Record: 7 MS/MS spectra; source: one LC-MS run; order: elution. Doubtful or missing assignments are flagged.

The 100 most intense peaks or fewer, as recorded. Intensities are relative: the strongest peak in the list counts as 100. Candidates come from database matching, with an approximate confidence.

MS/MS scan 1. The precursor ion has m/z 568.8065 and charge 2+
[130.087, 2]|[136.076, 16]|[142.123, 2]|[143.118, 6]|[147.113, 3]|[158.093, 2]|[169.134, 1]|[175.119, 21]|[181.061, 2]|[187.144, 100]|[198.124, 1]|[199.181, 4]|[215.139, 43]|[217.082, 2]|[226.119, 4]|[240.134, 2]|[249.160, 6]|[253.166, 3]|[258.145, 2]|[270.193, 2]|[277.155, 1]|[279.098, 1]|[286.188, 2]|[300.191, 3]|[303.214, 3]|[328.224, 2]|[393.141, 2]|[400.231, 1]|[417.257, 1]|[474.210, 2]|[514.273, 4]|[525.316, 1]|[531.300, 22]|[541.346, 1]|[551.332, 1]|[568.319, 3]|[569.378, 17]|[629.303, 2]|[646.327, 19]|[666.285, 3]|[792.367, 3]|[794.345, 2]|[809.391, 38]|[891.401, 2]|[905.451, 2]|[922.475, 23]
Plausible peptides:
#1 TLIYN[Deamidated]NNKR, secure, 99%
Chemical formula: C49H81N15O16
Calculated mass: 1135.5986 Da
Mass error: -0.1 ppm
Bond coverage: 7 of 8
Ion assignments:
imm(Y)	136.076
y1-NH3	158.093
y1	175.119
a2	187.144
b2	215.139
int. IY-CO	249.160
int. IY	277.155
int. YN[Deamidated]	279.098
y2-NH3	286.188
y2	303.214
b3	328.224
int. YN[Deamidated]N	393.141
y3-NH3	400.231
y3	417.257
y4-NH3	514.273
y4	531.300
y5-NH3	629.303
y5	646.327
y6-NH3	792.367
y6	809.391
y7-NH3	905.451
y7	922.475

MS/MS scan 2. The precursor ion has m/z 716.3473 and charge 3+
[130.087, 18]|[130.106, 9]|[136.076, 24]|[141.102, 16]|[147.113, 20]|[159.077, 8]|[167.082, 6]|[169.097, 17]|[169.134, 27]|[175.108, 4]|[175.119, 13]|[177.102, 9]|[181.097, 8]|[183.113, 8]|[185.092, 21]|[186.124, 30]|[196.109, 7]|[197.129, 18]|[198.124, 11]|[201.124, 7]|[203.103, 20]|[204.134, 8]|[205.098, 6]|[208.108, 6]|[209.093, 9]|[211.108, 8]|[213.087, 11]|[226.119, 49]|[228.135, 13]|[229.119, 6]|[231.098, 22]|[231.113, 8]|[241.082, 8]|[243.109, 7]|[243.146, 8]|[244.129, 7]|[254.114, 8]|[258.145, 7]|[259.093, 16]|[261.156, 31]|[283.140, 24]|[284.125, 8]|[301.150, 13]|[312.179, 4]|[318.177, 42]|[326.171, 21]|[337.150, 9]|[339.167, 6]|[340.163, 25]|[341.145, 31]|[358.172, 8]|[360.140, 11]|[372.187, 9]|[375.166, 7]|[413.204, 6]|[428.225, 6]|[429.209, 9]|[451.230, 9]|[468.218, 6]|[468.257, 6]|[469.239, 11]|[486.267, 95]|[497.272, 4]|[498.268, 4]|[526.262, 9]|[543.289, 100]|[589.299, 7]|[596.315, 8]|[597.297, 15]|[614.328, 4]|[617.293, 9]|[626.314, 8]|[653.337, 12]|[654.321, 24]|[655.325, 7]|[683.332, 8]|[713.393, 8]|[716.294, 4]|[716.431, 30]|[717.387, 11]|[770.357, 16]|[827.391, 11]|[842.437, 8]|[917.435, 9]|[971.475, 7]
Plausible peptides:
#1 [Carbamidomethyl]-DGKPVESGFTTEEVQPQNK, outside chance, 35%
#2 DGKPVE[Carbamidomethyl]SGFTTEEVQPQNK, outside chance, 25%
Positional isomers that this scan does not fully resolve.
Ion assignments (top candidate):
y1-NH3	130.087
y1	147.113
y2-H2O	243.146
y2-NH3	244.129
y2	261.156
int. PVE	326.171
b3-H2O	340.163
b3-NH3	341.145
b3	358.172
int. TEE	360.140
y3-NH3	372.187
y7-NH3^2	413.204
int. QPQN	468.218
y4-H2O	468.257
y4-NH3	469.239
y4	486.267
y5-NH3	597.297
y5	614.328
int. PVESGF	617.293
b6	683.332
y6	713.393
b8	827.391
y7	842.437
y8	971.475

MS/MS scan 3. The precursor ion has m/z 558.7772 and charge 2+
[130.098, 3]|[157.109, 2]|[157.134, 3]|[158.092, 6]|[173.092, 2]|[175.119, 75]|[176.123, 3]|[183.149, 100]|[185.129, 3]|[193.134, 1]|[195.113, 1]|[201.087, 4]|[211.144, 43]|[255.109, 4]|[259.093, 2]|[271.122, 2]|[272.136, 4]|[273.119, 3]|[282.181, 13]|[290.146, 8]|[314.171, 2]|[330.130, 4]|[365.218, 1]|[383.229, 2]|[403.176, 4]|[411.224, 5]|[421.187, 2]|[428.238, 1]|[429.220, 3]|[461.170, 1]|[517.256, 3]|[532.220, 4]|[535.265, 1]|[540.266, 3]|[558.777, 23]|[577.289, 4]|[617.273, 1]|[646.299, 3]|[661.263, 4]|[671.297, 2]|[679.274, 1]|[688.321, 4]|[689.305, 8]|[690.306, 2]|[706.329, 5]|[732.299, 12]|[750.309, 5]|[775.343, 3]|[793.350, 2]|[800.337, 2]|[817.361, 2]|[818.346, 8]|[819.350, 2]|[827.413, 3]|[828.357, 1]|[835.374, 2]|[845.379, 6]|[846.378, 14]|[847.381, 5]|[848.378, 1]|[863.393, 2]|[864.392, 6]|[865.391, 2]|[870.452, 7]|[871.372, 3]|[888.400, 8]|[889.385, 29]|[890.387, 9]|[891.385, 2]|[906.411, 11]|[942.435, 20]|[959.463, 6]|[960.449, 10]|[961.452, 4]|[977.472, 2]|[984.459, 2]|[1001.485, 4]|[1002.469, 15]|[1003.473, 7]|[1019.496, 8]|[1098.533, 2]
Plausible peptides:
#1 PLAEEMRDR, secure, 99%
Chemical formula: C45H77N15O16S
Calculated mass: 1115.5393 Da
Mass error: +0.5 ppm
Bond coverage: 7 of 8
Peptide ends: one end was not made by the enzyme
Ion assignments:
y1-H2O	157.109
int. LA-CO	157.134
y1-NH3	158.092
int. AE-CO	173.092
y1	175.119
y1 isotope	176.123
a2	183.149
int. LA	185.129
b2-H2O	193.134
int. AE	201.087
b2	211.144
int. EE	259.093
y2-H2O	272.136
y2-NH3	273.119
b3	282.181
y2	290.146
int. LAE	314.171
int. AEE	330.130
a4	383.229
int. MRD	403.176
b4	411.224
y3-H2O	428.238
y3-NH3	429.220
int. AEEM	461.170
int. EMRD	532.220
b5	540.266
precursor^2	558.777
y4	577.289
y5-H2O	688.321
y5-NH3	689.305
y5-NH3 isotope	690.306
y5	706.329
y6-H2O	817.361
y6-NH3	818.346
y6-NH3 isotope	819.350
b7	827.413
y6	835.374
y7-H2O	888.400
y7-NH3	889.385
y7-NH3 isotope	890.387
y7-NH3 2nd isotope	891.385
y7	906.411
b8	942.435
y8-H2O	1001.485
y8-NH3	1002.469
y8-NH3 isotope	1003.473
y8	1019.496

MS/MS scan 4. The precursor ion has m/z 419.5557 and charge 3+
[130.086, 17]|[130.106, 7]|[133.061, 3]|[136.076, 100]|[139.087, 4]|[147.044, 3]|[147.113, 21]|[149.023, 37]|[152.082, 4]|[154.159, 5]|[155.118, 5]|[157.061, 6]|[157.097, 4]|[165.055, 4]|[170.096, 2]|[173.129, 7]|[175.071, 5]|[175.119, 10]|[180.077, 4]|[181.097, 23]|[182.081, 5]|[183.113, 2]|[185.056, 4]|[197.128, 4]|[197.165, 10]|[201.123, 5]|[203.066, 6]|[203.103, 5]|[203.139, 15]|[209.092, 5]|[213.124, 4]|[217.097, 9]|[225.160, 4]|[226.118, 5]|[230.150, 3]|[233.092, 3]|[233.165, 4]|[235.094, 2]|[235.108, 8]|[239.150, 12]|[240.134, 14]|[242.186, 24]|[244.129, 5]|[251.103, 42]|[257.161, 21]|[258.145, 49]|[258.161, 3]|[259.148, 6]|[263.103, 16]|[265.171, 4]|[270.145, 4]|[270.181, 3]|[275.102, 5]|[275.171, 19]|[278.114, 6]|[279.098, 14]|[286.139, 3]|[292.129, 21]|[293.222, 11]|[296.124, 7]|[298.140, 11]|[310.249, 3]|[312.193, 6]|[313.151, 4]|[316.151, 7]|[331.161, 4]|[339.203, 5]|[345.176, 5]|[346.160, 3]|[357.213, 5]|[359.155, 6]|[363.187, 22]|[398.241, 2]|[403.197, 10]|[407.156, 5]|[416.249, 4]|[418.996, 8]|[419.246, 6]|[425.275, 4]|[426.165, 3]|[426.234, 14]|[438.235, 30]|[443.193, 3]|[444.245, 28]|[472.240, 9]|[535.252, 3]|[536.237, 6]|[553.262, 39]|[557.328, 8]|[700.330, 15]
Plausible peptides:
#1 LKN[Deamidated]SLFDYQK, secure, 99%
Chemical formula: C58H89N13O18
Calculated mass: 1255.6449 Da
Mass error: +0.3 ppm
Bond coverage: 8 of 9
Ion assignments:
y1-NH3	130.086
imm(Y)	136.076
y1	147.113
int. SL-CO	173.129
int. N[Deamidated]S-CO	175.071
int. SL-H2O	183.113
int. N[Deamidated]S-H2O	185.056
int. SL	201.123
int. N[Deamidated]S	203.066
b2-NH3	225.160
int. FD-CO	235.108
b2	242.186
int. KN[Deamidated]	244.129
int. DY-CO	251.103
y2-H2O	257.161
y2-NH3	258.145
y2-H2O isotope	258.161
y2-NH3 isotope	259.148
int. FD	263.103
y2	275.171
int. DY	279.098
int. YQ	292.129
int. N[Deamidated]SL-H2O	298.140
int. KN[Deamidated]S-H2O	313.151
int. N[Deamidated]SL	316.151
int. KN[Deamidated]S	331.161
b3-H2O	339.203
b3	357.213
int. DYQ	407.156
a4	416.249
int. FDY	426.165
b4-H2O	426.234
y3	438.235
b4	444.245
y4-H2O	535.252
y4-NH3	536.237
y4	553.262
b5	557.328
y5	700.330

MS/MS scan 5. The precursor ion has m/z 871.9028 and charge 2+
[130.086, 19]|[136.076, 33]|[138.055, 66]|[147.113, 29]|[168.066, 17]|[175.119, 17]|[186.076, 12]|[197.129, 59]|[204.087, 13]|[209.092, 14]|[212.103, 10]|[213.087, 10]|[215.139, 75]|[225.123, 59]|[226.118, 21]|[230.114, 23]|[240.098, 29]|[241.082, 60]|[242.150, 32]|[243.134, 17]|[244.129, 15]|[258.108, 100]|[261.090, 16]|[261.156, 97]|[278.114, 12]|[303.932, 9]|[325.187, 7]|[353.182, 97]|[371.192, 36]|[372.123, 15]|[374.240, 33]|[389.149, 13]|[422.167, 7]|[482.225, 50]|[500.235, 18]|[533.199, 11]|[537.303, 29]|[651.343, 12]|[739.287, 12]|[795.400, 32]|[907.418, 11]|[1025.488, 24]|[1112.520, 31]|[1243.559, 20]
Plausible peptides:
#1 ELQEMSTQ[Deamidated]GSNYINK, probable, 95%
Chemical formula: C72H115N19O29S
Calculated mass: 1741.7829 Da
Mass error: +4.7 ppm
Bond coverage: 11 of 14
Ion assignments:
y1-NH3	130.086
imm(Y)	136.076
y1	147.113
a2	215.139
b2-H2O	225.123
int. QE-CO	230.114
int. QE-H2O	240.098
int. LQ	242.150
b2	243.134
y2-NH3	244.129
int. QE	258.108
int. EM	261.090
y2	261.156
int. NY	278.114
b3-H2O	353.182
b3	371.192
y3	374.240
int. QEM	389.149
int. GSNY	422.167
b4-H2O	482.225
b4	500.235
y4	537.303
y5	651.343
y7	795.400
y8-NH3	907.418
y9	1025.488
y10	1112.520
y11	1243.559

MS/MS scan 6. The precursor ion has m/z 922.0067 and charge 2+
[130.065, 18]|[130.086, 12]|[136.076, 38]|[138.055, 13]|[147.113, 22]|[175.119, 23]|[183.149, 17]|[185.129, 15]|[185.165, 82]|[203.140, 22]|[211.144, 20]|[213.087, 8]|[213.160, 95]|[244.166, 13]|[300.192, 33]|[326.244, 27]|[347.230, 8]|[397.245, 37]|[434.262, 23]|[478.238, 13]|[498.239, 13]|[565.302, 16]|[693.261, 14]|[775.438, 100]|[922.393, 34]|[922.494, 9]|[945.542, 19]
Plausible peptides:
#1 LVLASGDNQGIPIMSSIK, probable, 90%
Chemical formula: C80H139N21O26S
Calculated mass: 1841.9921 Da
Mass error: +3.7 ppm
Bond coverage: 8 of 17
Peptide ends: one end was not made by the enzyme
Ion assignments:
y1-NH3	130.086
y1	147.113
int. IP-CO	183.149
int. LA	185.129
a2	185.165
int. IP	211.144
b2	213.160
b3	326.244
y3	347.230
y4	434.262
y5	565.302
y7	775.438
y9	945.542

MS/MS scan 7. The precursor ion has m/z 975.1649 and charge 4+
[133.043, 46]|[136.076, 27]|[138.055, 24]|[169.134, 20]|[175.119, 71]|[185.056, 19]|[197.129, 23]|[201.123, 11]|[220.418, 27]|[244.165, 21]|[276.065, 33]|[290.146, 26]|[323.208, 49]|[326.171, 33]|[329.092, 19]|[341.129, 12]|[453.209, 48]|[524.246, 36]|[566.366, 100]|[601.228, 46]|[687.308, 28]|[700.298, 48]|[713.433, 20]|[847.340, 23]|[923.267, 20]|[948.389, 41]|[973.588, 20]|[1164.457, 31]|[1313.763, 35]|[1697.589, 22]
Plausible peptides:
#1 C[Carbamidomethyl]DPVEVELDNQVVTASQSNIC[Carbamidomethyl]DEESETC[Carbamidomethyl]YAYDR picked at isotope +2, probable, 85%
Chemical formula: C158H243N43O66S3
Calculated mass: 3894.6142 Da
Bond coverage: 11 of 32
Ion assignments:
a1	133.043
imm(Y)	136.076
int. PV-CO	169.134
y1	175.119
int. PV	197.129
int. VT	201.123
b2	276.065
y2	290.146
int. PVE	326.171
y3	453.209
y4	524.246
b5	601.228
y5	687.308
b6	700.298
y6	847.340
y7	948.389
y9	1164.457

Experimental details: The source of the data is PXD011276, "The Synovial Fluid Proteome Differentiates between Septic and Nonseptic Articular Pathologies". The biological source of the sample is Equus caballus. The study profiles the equine synovial fluid proteome to find protein markers that separate septic from non-septic joint disease, and osteoarthritis from osteochondrosis. Synovial fluid from clinically diagnosed horses and from healthy abattoir joints was compared by label-free quantitative proteomics. The runs here cover the healthy, osteoarthritis and osteochondrosis groups. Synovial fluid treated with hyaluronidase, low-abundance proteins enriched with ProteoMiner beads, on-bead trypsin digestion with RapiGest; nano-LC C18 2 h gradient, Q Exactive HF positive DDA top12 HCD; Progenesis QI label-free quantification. Recorded for this sample: material: synovial fluid; health: osteoarthritis; extract: ProteoMiner low-abundance protein enrichment, on-bead tryptic digest. The sample was digested using trypsin.